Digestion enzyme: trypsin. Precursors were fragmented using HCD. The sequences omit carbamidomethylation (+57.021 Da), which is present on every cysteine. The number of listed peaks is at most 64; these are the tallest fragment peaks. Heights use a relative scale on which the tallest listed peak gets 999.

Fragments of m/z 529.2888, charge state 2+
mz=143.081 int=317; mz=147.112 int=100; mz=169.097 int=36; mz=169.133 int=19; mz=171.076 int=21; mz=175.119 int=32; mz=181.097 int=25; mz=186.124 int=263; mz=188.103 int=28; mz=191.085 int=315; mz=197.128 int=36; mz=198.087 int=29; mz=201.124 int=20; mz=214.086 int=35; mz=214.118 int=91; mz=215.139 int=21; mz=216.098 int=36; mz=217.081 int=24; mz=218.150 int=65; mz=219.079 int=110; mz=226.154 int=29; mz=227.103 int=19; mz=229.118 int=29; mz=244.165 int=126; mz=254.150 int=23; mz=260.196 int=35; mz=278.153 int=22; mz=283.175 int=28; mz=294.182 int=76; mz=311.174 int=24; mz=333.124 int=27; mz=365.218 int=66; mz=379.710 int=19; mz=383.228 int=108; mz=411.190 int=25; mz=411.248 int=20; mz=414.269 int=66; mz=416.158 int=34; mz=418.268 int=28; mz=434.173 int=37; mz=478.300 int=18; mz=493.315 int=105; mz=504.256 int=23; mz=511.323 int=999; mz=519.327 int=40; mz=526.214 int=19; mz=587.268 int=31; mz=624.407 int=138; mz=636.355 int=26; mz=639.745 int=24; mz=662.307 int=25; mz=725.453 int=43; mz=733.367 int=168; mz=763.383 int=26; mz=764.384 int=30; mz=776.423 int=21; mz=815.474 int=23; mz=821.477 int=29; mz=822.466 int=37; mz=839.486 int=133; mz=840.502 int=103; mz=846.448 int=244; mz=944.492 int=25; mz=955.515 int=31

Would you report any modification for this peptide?
No, none to report.

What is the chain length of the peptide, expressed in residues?
Length: 10 residues.

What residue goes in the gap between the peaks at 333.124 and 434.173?
Delta = 101.049; match: threonine (T) (residue mass 101.048).

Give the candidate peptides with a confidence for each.
SMNTLPPVAK (prob. 0.99)

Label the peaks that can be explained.
147.112 (y1); 169.133 (internal PV-CO); 188.103 (internal NT-CO); 191.085 (a2); 197.128 (internal PV); 198.087 (internal NT-H2O); 201.124 (y2-NH3); 215.139 (internal TL); 216.098 (internal NT); 218.150 (y2); 219.079 (b2); 294.182 (internal PPV); 333.124 (b3); 365.218 (internal PPVA); 411.248 (y8-H2O(2+)); 414.269 (y4); 416.158 (b4-H2O); 434.173 (b4); 511.323 (y5); 624.407 (y6); 725.453 (y7); 821.477 (y8-H2O); 822.466 (y8-NH3); 839.486 (y8)

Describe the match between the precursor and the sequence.
The theoretical m/z is 529.2892, which gives an error of -0.7 ppm.

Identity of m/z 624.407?
m/z 624.407 is y6: the last 6 residues (LPPVAK), charge 1+.

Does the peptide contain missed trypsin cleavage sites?
Zero missed sites.